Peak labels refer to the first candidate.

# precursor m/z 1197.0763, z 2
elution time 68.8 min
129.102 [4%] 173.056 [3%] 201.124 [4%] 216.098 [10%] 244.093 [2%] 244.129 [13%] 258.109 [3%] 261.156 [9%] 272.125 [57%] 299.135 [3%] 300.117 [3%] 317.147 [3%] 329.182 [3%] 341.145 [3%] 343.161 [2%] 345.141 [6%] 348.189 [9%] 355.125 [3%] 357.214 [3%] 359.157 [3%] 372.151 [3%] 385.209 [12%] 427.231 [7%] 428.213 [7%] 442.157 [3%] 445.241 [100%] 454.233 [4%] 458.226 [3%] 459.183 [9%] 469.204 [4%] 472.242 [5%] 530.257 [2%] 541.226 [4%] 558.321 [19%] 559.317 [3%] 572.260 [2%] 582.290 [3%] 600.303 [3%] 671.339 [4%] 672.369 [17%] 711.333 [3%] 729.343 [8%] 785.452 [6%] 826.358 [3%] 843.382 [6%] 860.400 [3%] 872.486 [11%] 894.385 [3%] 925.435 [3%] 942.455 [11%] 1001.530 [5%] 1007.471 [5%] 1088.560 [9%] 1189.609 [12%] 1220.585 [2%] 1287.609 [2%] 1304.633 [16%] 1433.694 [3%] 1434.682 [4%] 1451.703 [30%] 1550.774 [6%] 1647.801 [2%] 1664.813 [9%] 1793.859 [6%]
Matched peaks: 261.156 y2 +NK, 348.189 y3 +S, 445.241 y4 +P, 558.321 y5 +L, 672.369 y6 +N, 785.452 y7 +L, 872.486 y8 +S, 1001.530 y9 +E, 1088.560 y10 +S, 1189.609 y11 +T, 1304.633 y12 +D, 1451.703 y13 +F, 1550.774 y14 +V, 1664.813 y15 +N, 1793.859 y16 +E, 173.056 b2 +N(+0.98)G, 272.125 b3 +V, 385.209 b4 +I, 472.242 b5 +S, 600.303 b6 +Q, 729.343 b7 +E, 843.382 b8 +N, 942.455 b9 +V, 129.102 y1-H2O, 427.231 y4-H2O, 428.213 y4-NH3, 1433.694 y13-H2O, 1434.682 y13-NH3, 1647.801 y15-NH3, 454.233 b5-H2O, 582.290 b6-H2O, 711.333 b7-H2O, 826.358 b8-NH3, 925.435 b9-NH3, 244.129 a3, 357.214 a4, 201.124 int IS, 216.098 int SQ, 244.093 int EN, 258.109 int QE, 299.135 int PSN, 329.182 int ISQ, 343.161 int ENV, 345.141 int SQE, 372.151 int QEN, 458.226 int ISQE, 459.183 int SQEN
Suggested sequence: N(+0.98)GVISQENVFDTSESLNLPSNK
Confidence in the match: very strong, 98%
Molecular formula: C101H161N27O40
Precursor mass error: -0.6 ppm
Backbone bonds with an ion: 19 of 21
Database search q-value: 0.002
Protein match: Serine-repeat antigen protein 6 (SERA6, Q9TY96)
Location: 45-66
Organism: Plasmodium falciparum

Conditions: Sample origin: Plasmodium falciparum 3D7. Recorded for this sample: material: schizonts (in human erythrocytes); extract: anti-HA immunoprecipitate, SDS-PAGE gel band; fraction: gel band B. Enzyme used for proteolysis: trypsin. These are HCD spectra acquired on Orbitrap Fusion Lumos.